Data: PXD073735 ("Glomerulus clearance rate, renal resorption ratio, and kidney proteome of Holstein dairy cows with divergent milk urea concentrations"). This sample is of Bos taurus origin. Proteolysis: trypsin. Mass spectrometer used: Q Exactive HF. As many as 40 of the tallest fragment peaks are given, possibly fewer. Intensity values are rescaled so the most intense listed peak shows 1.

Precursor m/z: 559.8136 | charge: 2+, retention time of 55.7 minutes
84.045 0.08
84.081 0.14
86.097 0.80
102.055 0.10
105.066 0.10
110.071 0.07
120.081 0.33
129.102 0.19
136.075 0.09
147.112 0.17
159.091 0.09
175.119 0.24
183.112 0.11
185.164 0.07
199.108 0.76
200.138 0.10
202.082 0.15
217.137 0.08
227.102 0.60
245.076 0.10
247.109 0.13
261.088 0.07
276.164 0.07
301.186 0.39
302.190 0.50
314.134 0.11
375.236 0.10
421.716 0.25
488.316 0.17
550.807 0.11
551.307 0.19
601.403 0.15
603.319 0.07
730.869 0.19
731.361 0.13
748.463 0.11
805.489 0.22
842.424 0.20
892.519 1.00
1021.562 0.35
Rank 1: PESGFLLVTR
Reliability: confident
Mods: none
Molecular formula: C51H83N13O15
Explained intensity: 60%
Bonds covered: 9 of 9
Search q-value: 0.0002
Taxon: Bos taurus
Termini: one end was not made by the enzyme
Order not shown by the fragments: none
Identified fragments: {"y1": 175.119, "y2": 276.164, "y3": 375.236, "y4": 488.316, "y5": 601.403, "y6": 748.463, "y7": 805.489, "y8": 892.519, "y9": 1021.562, "b2": 227.102, "b3": 314.134, "a2": 199.108, "precursor-H2O(2+)": 550.807, "immonium E-H2O": 84.045, "immonium L/I": 86.097, "immonium E": 102.055, "immonium F": 120.081}